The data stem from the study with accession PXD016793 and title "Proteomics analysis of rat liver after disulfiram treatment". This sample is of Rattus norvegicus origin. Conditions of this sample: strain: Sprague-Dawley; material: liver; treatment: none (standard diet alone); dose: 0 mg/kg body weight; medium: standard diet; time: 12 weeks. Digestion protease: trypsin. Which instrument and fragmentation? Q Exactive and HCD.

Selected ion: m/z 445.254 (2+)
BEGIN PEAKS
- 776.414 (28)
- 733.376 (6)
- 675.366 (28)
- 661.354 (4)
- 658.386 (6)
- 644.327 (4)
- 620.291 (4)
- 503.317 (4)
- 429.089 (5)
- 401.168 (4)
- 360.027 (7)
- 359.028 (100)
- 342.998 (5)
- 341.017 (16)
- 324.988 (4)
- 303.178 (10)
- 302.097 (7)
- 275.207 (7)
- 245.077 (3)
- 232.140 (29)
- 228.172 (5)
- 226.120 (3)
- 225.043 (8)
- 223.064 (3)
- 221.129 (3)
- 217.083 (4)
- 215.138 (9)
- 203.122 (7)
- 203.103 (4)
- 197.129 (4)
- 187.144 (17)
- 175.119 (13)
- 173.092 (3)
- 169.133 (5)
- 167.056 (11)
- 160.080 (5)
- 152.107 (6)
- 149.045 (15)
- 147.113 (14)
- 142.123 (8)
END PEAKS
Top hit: LTGDEVKK 98%
PTMs: none | Molecular formula: C38H68N10O14 | Intensity explained: 29% | Bond coverage: 5 of 7 | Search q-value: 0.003 | Cleavage: one end was not made by the enzyme | Stretches of unproven order: G3-D4, E5-V6
Interpreted peaks: y(1) at 147.113 | a(2) at 187.144 | b(2)-H2O at 197.129 | b(2) at 215.138 | y(2) at 275.207 | int GDE at 302.097 | int GDEV at 401.168 | y(4) at 503.317 | y(6) at 675.366 | y(7) at 776.414